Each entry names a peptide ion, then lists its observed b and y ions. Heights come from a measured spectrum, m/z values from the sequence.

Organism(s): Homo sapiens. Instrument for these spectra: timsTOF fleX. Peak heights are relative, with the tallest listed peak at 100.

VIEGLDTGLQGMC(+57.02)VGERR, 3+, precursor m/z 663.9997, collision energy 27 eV
213.160 40 b2
342.202 39 b3
388.695 67 y6++
482.726 46 y8++
512.308 28 b5
627.335 32 b6
631.808 64 y11++
682.332 83 y12++
739.846 34 y13++
796.388 33 y14++
824.898 69 y15++
889.420 100 y16++
945.962 34 y17++
964.445 13 y8
1026.547 20 b10

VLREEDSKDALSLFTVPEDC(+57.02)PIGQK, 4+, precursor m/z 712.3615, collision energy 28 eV
522.245 72 y9++
672.344 67 b12++
728.886 75 b13++
742.373 81 b6
817.387 18 y7
829.405 39 b7
902.478 100 b16++
946.430 54 y8
1043.483 8 y9

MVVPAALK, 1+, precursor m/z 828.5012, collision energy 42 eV
427.237 31 b4
498.274 35 b5
499.324 100 y5
569.312 53 b6
598.392 43 y6
682.396 31 b7

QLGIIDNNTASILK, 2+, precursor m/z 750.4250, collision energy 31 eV
242.150 36 b2
260.197 55 y2
299.171 48 b3
373.281 42 y3
412.255 51 b4
460.313 36 y4
525.340 32 b5
531.350 38 y5
632.398 38 y6
640.366 27 b6
746.441 5 y7
860.484 51 y8
975.511 100 y9
1088.595 35 y10
1240.653 24 b12
1258.700 31 y12

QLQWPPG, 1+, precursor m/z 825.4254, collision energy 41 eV
270.145 88 y3
456.224 59 y4
556.288 70 b4
653.341 55 b5
697.367 69 y6
750.393 100 b6

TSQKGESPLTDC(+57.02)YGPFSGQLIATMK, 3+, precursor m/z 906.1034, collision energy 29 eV
450.238 45 y4
596.823 100 y11++
652.793 52 b12++
676.406 39 y6
718.337 48 b7
948.518 32 y9
999.987 22 y18++
1249.661 9 y12
1304.579 30 b12

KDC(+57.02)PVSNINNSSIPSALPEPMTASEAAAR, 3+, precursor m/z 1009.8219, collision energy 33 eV
600.281 20 b5
604.305 10 y6
615.793 80 y12++
672.335 100 y13++
707.853 74 y14++
776.390 61 y8
799.896 63 y16++
842.902 63 b16++
899.444 46 b17++
899.954 65 y18++
914.440 25 b8
947.970 81 b18++
1004.483 25 y10
1230.578 10 y12
1427.173 10 b28++

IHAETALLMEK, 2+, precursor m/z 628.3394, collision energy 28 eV
407.196 96 y3
451.230 78 b4
520.280 69 y4
736.399 53 b7
805.449 100 y7
980.523 61 b9
1005.529 43 y9

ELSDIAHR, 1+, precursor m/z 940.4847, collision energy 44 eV
383.215 88 y3
445.193 52 b4
496.299 100 y4
698.358 58 y6
766.373 62 b7

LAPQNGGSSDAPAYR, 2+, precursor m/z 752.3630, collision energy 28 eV
577.309 53 y5
638.326 100 b7
866.400 33 y8
923.422 51 y9
980.443 44 y10
998.454 38 b11
1094.486 82 y11

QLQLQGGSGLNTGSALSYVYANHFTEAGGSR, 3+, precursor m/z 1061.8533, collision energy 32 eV
611.351 56 b5
812.426 25 b8
965.458 100 y18++
982.532 56 b10
1044.493 95 y20++
1096.575 37 b11
1158.056 72 y22++
1341.676 11 b14
1351.134 52 y27++
1408.660 12 y13

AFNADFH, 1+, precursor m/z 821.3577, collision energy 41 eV
219.113 100 b2
303.145 91 y2
404.193 65 b4
418.172 58 y3
489.209 76 y4
519.220 50 b5
603.252 52 y5
666.288 32 b6
750.321 6 y6

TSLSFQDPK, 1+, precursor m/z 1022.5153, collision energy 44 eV
244.166 31 y2
359.193 26 y3
389.203 28 b4
487.251 32 y4
536.271 38 b5
634.320 11 y5
664.330 19 b6
721.352 36 y6
779.357 100 b7
834.436 26 y7
921.468 21 y8

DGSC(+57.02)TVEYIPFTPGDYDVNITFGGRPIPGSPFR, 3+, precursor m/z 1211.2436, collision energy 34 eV
419.240 60 y3
570.817 100 y11++
620.234 40 b6
912.340 29 b8
1025.424 45 b9
1122.477 43 b10
1131.569 64 y21++
1304.153 91 y24++
1442.227 80 y26++